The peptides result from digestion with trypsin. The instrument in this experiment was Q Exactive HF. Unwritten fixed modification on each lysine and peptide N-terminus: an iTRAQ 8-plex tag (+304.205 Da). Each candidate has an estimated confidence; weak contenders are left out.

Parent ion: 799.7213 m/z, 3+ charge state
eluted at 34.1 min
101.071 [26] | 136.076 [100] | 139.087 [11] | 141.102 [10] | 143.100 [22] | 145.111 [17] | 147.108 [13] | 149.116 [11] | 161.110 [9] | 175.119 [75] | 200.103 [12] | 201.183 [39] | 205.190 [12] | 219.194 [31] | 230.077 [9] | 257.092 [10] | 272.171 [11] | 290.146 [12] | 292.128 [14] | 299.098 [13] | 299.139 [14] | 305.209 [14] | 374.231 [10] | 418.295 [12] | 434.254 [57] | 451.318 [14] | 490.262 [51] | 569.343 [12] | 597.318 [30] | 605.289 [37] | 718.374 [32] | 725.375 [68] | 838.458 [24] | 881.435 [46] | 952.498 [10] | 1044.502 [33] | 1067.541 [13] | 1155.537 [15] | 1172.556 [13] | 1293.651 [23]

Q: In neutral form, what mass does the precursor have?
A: From (m/z − 1.00728) × 3 we get 2396.142 Da.

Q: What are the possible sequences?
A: {"EYQLNDSAQYYLDSLDR": "99%"}

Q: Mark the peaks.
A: y1 +R at 175.119, y2 +D at 290.146, y4 +SL at 490.262, y5 +D at 605.289, y6 +L at 718.374, y7 +Y at 881.435, y8 +Y at 1044.502, y9 +Q at 1172.556, b1 +E at 434.254, b2 +Y at 597.318, b3 +Q at 725.375, b4 +L at 838.458, b5 +N at 952.498, b6 +D at 1067.541, y9-NH3 at 1155.537, AQ internal at 200.103, ND internal at 230.077, YQ internal at 292.128, imm Q at 101.071, imm Y at 136.076

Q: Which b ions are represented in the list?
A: b1, b2, b3, b4, b5 and b6.